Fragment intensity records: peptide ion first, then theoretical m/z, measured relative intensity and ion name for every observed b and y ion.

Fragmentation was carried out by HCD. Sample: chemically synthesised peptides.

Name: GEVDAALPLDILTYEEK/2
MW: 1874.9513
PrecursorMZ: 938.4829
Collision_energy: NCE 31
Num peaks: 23
147.113 33 y(1)
187.071 119 b(2)
276.155 16 y(2)
286.140 104 b(3)
401.167 57 b(4)
405.198 23 y(3)
472.204 48 b(5)
543.241 185 b(6)
568.261 49 y(4)
610.824 30 y(10)++
656.325 93 b(7)
667.366 14 y(11)++
669.309 120 y(5)
782.393 79 y(6)
845.451 15 y(15)++
895.477 57 y(7)
1010.504 31 y(8)
1123.588 29 y(9)
1220.641 999 y(10)
1333.725 182 y(11)
1404.762 126 y(12)
1475.799 33 y(13)
1590.826 35 y(14)

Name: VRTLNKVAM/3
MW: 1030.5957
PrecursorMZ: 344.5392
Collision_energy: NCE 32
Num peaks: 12
150.058 999 y(1)
221.095 160 y(2)
256.177 725 b(2)
356.727 68 b(6)++
357.224 947 b(3)
406.261 157 b(7)++
441.780 97 b(8)++
448.259 151 y(4)
470.309 305 b(4)
562.302 80 y(5)
584.352 392 b(5)
712.446 350 b(6)

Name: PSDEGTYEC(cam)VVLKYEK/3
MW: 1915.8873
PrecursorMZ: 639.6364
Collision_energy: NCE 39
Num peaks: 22
147.113 530 y(1)
185.092 219 b(2)
276.155 265 y(2)
284.160 20 y(4)++
300.119 573 b(3)
340.703 21 y(5)++
390.237 35 y(6)++
429.162 374 b(4)
439.219 999 y(3)
486.183 121 b(5)
567.314 683 y(4)
584.308 23 y(9)++
587.231 319 b(6)
680.398 599 y(5)
750.294 149 b(7)
779.466 474 y(6)
878.535 176 y(7)
879.337 122 b(8)
1038.565 181 y(8)
1039.367 54 b(9)
1167.608 95 y(9)
1330.671 55 y(10)

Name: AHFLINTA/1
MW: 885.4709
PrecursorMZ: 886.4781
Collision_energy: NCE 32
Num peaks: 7
209.103 456 b(2)
356.172 999 b(3)
469.256 423 b(4)
582.340 129 b(5)
696.383 39 b(6)
797.430 31 b(7)
815.441 26 y(7)

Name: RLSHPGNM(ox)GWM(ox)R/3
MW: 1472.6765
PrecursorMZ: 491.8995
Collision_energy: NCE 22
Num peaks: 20
175.119 13 y(1)
247.645 31 b(4)++
270.192 3 b(2)
322.154 6 y(2)
324.682 46 b(6)++
357.224 5 b(3)
381.704 22 b(7)++
413.670 7 y(6)++
455.222 29 b(8)++
490.707 999 y(8)++
494.283 573 b(4)
508.234 5 y(3)
565.255 26 y(4)
576.772 11 b(10)++
650.290 20 b(11)++
659.295 7 y(11)++
712.291 10 y(5)
826.333 14 y(6)
883.355 11 y(7)
980.408 15 y(8)

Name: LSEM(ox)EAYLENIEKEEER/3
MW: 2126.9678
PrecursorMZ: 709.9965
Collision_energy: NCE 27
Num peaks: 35
175.119 100 y(1)
201.123 364 b(2)
304.162 240 y(2)
330.166 101 b(3)
345.674 57 y(5)++
410.196 40 y(6)++
433.204 84 y(3)
466.738 48 y(7)++
477.201 87 b(4)
523.759 213 y(8)++
562.247 170 y(4)
588.281 298 y(9)++
606.244 63 b(5)
644.823 605 y(10)++
677.281 62 b(6)
690.342 187 y(5)
726.354 919 y(11)++
761.873 882 y(12)++
819.384 282 y(6)
826.394 999 y(13)++
840.344 73 b(7)
899.912 745 y(14)++
912.914 10 b(15)++
953.428 24 b(8)
964.433 532 y(15)++
977.435 50 b(16)++
1007.949 901 y(16)++
1046.511 150 y(8)
1082.471 23 b(9)
1175.554 116 y(9)
1196.514 24 b(10)
1288.638 86 y(10)
1451.701 56 y(11)
1522.738 18 y(12)
1651.781 9 y(13)

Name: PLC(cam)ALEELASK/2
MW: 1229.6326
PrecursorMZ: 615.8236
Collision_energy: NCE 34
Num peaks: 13
147.113 932 y(1)
211.144 999 b(2)
234.145 236 y(2)
371.175 289 b(3)
418.266 130 y(4)
442.212 173 b(4)
547.309 110 y(5)
555.296 267 b(5)
676.351 252 y(6)
789.435 297 y(7)
860.472 256 y(8)
1020.503 439 y(9)
1133.587 175 y(10)